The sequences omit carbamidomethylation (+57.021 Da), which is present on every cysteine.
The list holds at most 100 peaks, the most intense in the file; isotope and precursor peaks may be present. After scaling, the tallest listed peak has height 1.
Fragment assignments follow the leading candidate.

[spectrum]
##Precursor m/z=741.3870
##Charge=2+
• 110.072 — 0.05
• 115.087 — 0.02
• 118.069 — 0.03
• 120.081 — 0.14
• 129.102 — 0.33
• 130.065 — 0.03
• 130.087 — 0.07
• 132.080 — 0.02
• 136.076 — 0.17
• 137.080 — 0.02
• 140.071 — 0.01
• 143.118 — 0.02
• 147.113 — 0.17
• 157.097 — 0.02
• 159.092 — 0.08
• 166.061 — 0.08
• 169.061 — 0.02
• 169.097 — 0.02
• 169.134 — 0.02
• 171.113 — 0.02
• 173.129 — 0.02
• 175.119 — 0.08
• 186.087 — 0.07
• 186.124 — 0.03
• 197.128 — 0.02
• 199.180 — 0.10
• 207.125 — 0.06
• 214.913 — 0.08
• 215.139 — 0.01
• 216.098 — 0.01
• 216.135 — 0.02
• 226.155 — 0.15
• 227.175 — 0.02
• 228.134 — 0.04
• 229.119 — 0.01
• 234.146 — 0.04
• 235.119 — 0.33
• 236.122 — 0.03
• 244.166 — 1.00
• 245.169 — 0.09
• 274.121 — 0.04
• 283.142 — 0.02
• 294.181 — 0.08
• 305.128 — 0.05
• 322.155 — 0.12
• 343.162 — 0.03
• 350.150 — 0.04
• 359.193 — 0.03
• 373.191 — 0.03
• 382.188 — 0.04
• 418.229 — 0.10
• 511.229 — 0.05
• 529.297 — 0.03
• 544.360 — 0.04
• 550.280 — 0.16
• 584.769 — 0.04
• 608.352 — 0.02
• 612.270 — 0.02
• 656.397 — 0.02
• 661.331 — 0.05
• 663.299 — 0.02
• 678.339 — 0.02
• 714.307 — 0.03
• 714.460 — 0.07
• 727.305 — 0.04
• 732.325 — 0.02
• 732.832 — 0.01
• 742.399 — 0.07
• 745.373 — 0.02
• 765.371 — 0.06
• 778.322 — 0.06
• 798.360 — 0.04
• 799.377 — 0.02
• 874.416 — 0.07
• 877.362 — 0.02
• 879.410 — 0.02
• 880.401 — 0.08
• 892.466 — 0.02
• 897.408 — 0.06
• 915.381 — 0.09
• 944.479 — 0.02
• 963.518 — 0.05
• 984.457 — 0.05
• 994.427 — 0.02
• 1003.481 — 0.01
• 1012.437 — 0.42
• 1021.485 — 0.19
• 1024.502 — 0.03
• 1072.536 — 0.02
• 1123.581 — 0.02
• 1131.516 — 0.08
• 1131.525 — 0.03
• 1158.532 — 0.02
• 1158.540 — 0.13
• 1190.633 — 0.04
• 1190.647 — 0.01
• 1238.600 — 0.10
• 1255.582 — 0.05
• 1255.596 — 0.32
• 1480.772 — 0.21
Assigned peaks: 110.07 [imm(H)], 120.08 [imm(F)], 129.10 [y1-H2O], 130.09 [y1-NH3], 147.11 [y1], 199.18 [a2], 226.16 [y2-H2O], 227.18 [b2], 244.17 [y2], 245.17 [y2 isotope], 359.19 [y3], 373.19 [y7^2+], 382.19 [int(PHF)], 511.23 [int(PHFE)], 529.30 [y5], 608.35 [b5], 727.31 [int(PHFETD)], 745.37 [y7], 874.42 [y8], 1003.48 [y9-H2O], 1021.49 [y9], 1024.50 [b9], 1123.58 [b10], 1158.54 [y10], 1238.60 [b11], 1255.60 [y11]
Best candidate: LLPHFETDAVDPK
Posterior probability: 99%
Modified residues: none
Calculated monoisotopic mass: 1480.7562 Da
Mass error: +2.2 ppm
Share of listed intensity explained: 45%
Backbone bonds with an ion: 10 of 12
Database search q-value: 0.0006
Protein: NAD-dependent epimerase/dehydratase domain-containing protein (LOC100821428, I1IIN2)
Protein positions: 172-184
Cleavage: one end was not made by the enzyme
Stretches of unproven order: T7-D8

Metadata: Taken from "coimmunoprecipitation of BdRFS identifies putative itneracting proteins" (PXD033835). The sample was sourced from Brachypodium distachyon. Peptides were produced with trypsin as the protease. What were the spectra measured on? Q Exactive HF. Multiply charged fragments may be listed at their singly charged m/z, since the data were charge-deconvoluted.